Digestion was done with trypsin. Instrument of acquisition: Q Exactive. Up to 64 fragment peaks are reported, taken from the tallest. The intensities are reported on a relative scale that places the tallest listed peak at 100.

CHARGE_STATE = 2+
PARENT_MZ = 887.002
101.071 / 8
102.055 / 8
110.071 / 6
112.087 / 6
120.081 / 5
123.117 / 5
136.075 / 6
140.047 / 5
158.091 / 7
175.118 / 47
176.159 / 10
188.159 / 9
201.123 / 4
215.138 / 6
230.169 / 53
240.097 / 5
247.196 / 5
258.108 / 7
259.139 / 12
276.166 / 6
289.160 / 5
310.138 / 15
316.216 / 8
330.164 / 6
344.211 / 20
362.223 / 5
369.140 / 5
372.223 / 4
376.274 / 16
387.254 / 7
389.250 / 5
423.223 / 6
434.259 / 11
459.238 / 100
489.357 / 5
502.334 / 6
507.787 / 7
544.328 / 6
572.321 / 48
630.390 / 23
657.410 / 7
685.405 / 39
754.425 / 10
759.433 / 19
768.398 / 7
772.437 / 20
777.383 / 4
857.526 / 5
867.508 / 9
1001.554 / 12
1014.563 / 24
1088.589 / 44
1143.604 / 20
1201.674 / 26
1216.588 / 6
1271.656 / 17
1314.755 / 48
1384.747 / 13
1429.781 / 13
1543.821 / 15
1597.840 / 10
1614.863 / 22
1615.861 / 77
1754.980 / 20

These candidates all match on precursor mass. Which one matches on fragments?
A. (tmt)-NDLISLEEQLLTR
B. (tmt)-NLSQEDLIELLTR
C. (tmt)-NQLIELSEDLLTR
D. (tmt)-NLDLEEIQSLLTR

(tmt)-NDLISLEEQLLTR, candidate A.

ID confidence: 0.99
Fragment matches: 175.118 (y1) | 276.166 (y2) | 389.250 (y3) | 502.334 (y4) | 630.390 (y5) | 759.433 (y6) | 1001.554 (y8) | 1088.589 (y9) | 1201.674 (y10) | 1314.755 (y11) | 1429.781 (y12) | 344.211 (b1) | 459.238 (b2) | 572.321 (b3) | 685.405 (b4) | 772.437 (b5) | 1014.563 (b7) | 1143.604 (b8) | 1271.656 (b9) | 1384.747 (b10) | 158.091 (y1-NH3) | 259.139 (y2-NH3) | 372.223 (y3-NH3) | 754.425 (b5-H2O) | 867.508 (b6-H2O) | 316.216 (a1) | 544.328 (a3) | 657.410 (a4) | 201.123 (internal-IS) | 215.138 (internal-LT) | 240.097 (internal-EQ-H2O) | 258.108 (internal-EQ) | 330.164 (internal-SLE) | 101.071 (Imm-Q) | 102.055 (Imm-E) | 112.087 (Imm-R-NH3) | 230.169 (cleaved tag)